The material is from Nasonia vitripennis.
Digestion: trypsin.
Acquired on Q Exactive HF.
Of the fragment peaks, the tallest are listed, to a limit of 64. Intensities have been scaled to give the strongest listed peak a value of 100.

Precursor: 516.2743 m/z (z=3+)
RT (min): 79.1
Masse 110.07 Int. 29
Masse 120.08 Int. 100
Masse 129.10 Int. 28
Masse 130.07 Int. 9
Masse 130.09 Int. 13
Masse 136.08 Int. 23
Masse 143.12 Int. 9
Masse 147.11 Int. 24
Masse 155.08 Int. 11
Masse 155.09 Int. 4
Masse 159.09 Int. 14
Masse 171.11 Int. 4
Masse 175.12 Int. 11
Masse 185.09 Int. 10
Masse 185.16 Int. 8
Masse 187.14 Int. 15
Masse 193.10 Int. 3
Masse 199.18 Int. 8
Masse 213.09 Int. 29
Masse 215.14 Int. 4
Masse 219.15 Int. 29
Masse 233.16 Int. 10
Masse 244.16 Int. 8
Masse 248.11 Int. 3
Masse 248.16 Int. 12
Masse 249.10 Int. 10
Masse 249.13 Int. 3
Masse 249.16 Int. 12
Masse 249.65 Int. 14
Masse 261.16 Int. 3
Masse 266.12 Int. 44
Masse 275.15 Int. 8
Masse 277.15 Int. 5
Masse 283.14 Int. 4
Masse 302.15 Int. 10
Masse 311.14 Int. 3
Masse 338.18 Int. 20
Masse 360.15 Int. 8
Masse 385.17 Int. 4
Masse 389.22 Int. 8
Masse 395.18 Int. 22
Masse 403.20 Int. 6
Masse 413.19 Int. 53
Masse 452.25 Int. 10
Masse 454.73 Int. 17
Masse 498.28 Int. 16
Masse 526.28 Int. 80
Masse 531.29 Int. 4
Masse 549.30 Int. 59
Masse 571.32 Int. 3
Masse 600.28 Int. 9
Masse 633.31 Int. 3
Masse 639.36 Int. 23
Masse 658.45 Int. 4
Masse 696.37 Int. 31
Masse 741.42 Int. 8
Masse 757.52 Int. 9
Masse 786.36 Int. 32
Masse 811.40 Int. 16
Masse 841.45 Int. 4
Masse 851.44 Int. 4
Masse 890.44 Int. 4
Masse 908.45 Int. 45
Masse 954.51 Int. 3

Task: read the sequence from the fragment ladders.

The 3+ precursor ion, m/z 516.2743, has neutral mass 1545.801 Da.

y-ion series, C-terminus onward, starting at 19.018 (water plus a proton):
y1 147.11: +128.09 = K
y2 248.16: +101.05 = T
y4 452.25: +204.09 = maybe F + G; order not shown
y5 549.30: +97.05 = P
y6 696.37: +147.07 = F
y7 811.40: +115.03 = D
y8 908.45: +97.05 = P
From the final y ion to the full peptide (MH+): 638.36 = a gap (residues unknown)

b ions read from the N-terminal end; the starting point is a proton (1.007):
b2 266.12: +265.11 = maybe H + Q; order not shown
b3 413.19: +147.07 = F
b4 526.28: +113.09 = L/I
b5 639.36: +113.08 = L/I
b7 851.44: +212.08 = maybe D + P; order not shown

So far the sequence reads (265.11 Da)FLLPDFP(204.09 Da)TK, with masses in place of the unread parts. Mass does not tell L from I, so L stands for either.

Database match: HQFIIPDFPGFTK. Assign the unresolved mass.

265.11 Da is HQ, whose residues add up to 265.117.
204.09 Da is GF, whose residues add up to 204.090.
The peptide's calculated mass is 1545.798 Da.

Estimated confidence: high, 99%
Peak assignments: imm(F) 120.08, b4 526.28, y5 549.30, b3 413.19, y8 908.45, b2 266.12, y6 696.37, int PD 213.09, imm(H) 110.07, y1-18 129.10, y1 147.11, b5 639.36, b3-18 395.18, y8^2+ 454.73, a4 498.28, y7 811.40, y1-17 130.09, y2 248.16, int PG 155.08, int PD-28 185.09, int FI-28 233.16, y4 452.25, b2-17 249.10, int QFI 389.22, int PDF 360.15, y5^2+ 275.15, int PGFT 403.20, y5-18 531.29, b7 851.44, y8-18 890.44, b2-18 248.11, int FI 261.16